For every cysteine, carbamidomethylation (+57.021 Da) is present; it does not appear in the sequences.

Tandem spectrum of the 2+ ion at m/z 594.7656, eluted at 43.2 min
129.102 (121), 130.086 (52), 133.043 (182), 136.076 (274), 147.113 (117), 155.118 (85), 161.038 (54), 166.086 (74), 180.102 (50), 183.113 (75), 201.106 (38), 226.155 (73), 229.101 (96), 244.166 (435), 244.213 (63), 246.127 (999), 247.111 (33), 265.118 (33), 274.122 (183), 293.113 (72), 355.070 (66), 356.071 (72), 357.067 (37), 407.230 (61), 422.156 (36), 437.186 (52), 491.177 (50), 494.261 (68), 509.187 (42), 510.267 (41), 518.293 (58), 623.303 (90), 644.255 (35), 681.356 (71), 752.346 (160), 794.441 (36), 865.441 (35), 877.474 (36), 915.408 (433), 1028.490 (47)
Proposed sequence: CLYEESYPK
Probability: 99%
Modified residues: only the fixed ones; Theoretical neutral mass: 1187.5169 Da; Mass error: -0.2 ppm; Source protein: N-acetylmuraminidase (EHI_014400, C4LXS4); Residues whose order the peaks leave open: none
Fragment assignments: 129.102 is y1-H2O, 130.086 is y1-NH3, 133.043 is a1, 136.076 is imm(Y), 147.113 is y1, 226.155 is y2-H2O, 244.166 is y2, 246.127 is a2, 265.118 is int. YE-CO, 274.122 is b2, 293.113 is int. YE, 407.230 is y3, 422.156 is int. YEE, 437.186 is b3, 494.261 is y4, 509.187 is int. YEES, 623.303 is y5, 752.346 is y6, 915.408 is y7, 1028.490 is y8

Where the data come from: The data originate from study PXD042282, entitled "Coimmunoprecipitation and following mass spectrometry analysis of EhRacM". Sampled organism(s): Entamoeba histolytica HM-1:IMSS. Experimental condition: strain: HM-1:IMSS; material: trophozoites; genotype: empty vector (pEhEx-HA mock); treatment: DSP crosslinking; medium: BIS medium; extract: anti-HA co-immunoprecipitation eluate. Digestion: trypsin. Instrument | Orbitrap Fusion Lumos.